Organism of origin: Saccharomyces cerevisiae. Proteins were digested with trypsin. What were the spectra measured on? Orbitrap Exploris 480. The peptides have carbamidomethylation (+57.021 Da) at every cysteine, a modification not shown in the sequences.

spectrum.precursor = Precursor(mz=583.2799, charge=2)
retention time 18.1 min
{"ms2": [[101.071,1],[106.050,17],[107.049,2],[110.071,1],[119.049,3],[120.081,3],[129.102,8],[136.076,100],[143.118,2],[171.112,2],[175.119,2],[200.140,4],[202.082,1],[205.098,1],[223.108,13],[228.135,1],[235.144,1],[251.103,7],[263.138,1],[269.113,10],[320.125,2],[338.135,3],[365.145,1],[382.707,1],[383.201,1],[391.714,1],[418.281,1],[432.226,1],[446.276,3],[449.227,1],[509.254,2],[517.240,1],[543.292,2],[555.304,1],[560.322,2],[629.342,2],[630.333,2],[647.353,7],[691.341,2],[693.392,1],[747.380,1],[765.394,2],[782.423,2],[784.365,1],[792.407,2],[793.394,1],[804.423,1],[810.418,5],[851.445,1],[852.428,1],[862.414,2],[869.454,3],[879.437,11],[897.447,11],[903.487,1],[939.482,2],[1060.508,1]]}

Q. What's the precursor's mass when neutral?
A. Subtract 1.00728 from the m/z and multiply the result by 2: 1164.545 Da.

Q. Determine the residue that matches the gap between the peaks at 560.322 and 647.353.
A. The gap equals 87.031 and corresponds to serine (S), which has a residue mass of 87.032.

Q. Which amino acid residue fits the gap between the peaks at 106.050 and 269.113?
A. Observed difference: 163.063. Matching residue: tyrosine (Y). Residue mass: 163.063.

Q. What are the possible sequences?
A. KFGINSYSYS
Conf.: 99%
Also possible: nothing close

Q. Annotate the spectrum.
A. [(106.050, "y1"), (269.113, "y2"), (446.276, "b4"), (560.322, "b5"), (647.353, "b6"), (810.418, "b7"), (897.447, "b8"), (449.227, "b8++"), (1060.508, "b9"), (251.103, "y2-H2O"), (338.135, "y3-H2O"), (543.292, "b5-NH3"), (629.342, "b6-H2O"), (630.333, "b6-NH3"), (792.407, "b7-H2O"), (793.394, "b7-NH3"), (879.437, "b8-H2O"), (418.281, "a4"), (782.423, "a7"), (869.454, "a8"), (143.118, "int(GI-CO)"), (171.112, "int(GI)"), (200.140, "int(IN-CO)"), (202.082, "int(NS)"), (205.098, "int(FG)"), (228.135, "int(IN)"), (365.145, "int(NSY)"), (432.226, "int(FGIN)"), (120.081, "immonium F"), (136.076, "immonium Y")]

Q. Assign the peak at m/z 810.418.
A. At m/z 810.418 the ion is b7, which denotes the first 7 residues (KFGINSY), charge 1+.